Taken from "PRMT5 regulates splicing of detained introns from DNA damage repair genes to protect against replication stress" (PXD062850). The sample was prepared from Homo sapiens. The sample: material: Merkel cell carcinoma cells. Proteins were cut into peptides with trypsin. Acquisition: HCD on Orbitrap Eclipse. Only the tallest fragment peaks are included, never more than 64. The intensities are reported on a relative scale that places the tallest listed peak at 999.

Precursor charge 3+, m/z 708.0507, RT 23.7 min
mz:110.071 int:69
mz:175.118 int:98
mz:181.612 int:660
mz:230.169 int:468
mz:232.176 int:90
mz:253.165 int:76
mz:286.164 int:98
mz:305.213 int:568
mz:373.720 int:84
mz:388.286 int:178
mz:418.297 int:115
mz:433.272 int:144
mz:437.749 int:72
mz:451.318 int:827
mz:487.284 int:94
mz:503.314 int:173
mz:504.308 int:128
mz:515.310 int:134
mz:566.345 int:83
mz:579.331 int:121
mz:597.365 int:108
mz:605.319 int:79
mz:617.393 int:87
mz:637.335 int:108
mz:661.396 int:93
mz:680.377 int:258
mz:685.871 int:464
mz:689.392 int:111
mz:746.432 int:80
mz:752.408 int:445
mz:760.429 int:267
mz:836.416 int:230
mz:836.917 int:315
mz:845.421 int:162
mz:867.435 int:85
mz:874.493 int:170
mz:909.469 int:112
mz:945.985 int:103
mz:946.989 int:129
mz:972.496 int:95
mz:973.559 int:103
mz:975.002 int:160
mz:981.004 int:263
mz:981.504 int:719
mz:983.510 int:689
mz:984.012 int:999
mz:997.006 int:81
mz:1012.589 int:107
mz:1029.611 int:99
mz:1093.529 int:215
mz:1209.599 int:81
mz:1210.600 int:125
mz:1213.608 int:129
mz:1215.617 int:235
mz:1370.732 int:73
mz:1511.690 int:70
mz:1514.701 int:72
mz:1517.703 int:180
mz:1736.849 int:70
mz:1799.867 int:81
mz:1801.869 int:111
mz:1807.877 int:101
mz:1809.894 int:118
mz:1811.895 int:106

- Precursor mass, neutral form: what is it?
  It is 2121.130 Da, since (m/z − 1.00728) × 3 gives that value.

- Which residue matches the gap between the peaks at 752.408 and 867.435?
  The difference is 115.027, which corresponds to aspartate (D), residue mass 115.027.

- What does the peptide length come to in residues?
  The peptide has 13 residues.

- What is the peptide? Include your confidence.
  [+304.2071]-PTWALRPEDGEDK[+304.2071], confident

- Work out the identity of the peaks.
  451.318 -> y1 | 566.345 -> y2 | 752.408 -> y4 | 867.435 -> y5 | 1093.529 -> y7 | 503.314 -> b2 | 689.392 -> b3 | 760.429 -> b4 | 1029.611 -> b6 | 515.310 -> b6++ | 1370.732 -> b9 | 685.871 -> b9++ | 836.416 -> b12++ | 1012.589 -> b6-NH3 | 661.396 -> a3 | 305.213 -> cleaved tag | 836.917 -> b12++ iso1

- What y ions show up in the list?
  y1, y2, y4, y5 and y7.

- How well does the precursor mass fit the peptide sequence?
  The calculated m/z equals 708.0523; accordingly, the error equals -2.3 ppm.